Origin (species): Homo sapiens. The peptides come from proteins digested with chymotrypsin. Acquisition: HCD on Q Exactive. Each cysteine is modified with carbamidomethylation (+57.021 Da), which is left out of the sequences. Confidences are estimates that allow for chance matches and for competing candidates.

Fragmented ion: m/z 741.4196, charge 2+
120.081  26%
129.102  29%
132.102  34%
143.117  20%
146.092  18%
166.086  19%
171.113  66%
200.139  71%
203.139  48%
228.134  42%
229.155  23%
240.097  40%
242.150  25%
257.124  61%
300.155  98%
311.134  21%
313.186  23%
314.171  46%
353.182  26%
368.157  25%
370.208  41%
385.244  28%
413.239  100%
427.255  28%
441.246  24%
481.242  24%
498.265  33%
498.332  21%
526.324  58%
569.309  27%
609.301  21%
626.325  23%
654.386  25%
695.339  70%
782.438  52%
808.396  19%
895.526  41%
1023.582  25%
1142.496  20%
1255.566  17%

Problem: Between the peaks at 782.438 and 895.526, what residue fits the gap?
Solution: The separation is 113.088, consistent with leucine or isoleucine (L/I) at residue mass 113.084.

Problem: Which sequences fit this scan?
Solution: VAELIQQLQQQAL
Conf.: 99%

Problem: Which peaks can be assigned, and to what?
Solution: {"132.10": "y1", "143.12": "a2", "171.11": "b2", "203.14": "y2", "242.15": "IQ internal", "257.12": "QQ internal", "300.16": "b3", "313.19": "y3-H2O", "314.17": "y3-NH3", "370.21": "IQQ internal", "385.24": "a4", "413.24": "b4", "427.26": "AELI internal", "441.25": "y4-H2O", "498.27": "QQLQ internal", "498.33": "a5", "526.32": "b5", "654.39": "b6", "782.44": "b7", "895.53": "b8", "1023.58": "b9"}